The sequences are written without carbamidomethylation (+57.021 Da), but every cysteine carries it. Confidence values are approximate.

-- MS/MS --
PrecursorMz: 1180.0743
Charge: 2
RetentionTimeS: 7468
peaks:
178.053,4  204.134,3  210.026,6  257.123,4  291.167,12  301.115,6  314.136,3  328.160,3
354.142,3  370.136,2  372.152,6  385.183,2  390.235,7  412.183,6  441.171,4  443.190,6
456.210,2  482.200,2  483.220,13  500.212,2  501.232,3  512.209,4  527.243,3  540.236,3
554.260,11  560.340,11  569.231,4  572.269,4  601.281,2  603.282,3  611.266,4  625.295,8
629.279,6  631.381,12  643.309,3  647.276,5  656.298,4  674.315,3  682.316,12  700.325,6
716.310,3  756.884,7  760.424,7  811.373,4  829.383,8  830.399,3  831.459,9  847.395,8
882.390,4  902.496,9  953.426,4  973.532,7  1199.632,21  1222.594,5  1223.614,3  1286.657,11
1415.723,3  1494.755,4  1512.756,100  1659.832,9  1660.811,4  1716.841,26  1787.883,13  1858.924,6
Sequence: SIDGGAAAGFPESPEAAAEAGLVSGK
ID confidence: very strong
PTMs: none
Precursor error: +0.0 ppm
Share of listed intensity explained: 77%
Order not fixed by the main ion series: S1-A6, P14-E15, G21-L22, G25-K26
Assignments: 204.134: y(2), 257.123: internal-GGAA, 291.167: y(3), 301.115: internal-DGGA, 314.136: internal-PES, 390.235: y(4), 412.183: b(5)-H2O, 483.220: b(6)-H2O, 501.232: b(6), 554.260: b(7)-H2O, 560.340: y(6), 572.269: b(7), 611.266: internal-PESPEA, 625.295: b(8)-H2O, 631.381: y(7), 643.309: b(8), 682.316: b(9)-H2O, 700.325: b(9), 756.884: y(16)++, 760.424: y(8), 829.383: b(10)-H2O, 831.459: y(9), 847.395: b(10), 902.496: y(10), 973.532: y(11), 1199.632: y(13), 1286.657: y(14), 1415.723: y(15), 1494.755: y(16)-H2O, 1512.756: y(16), 1659.832: y(17), 1716.841: y(18), 1787.883: y(19), 1858.924: y(20)

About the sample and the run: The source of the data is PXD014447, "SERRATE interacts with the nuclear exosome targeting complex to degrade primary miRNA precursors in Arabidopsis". Sample organism: Arabidopsis thaliana. The proteins underwent trypsin digestion. MS used: Q Exactive.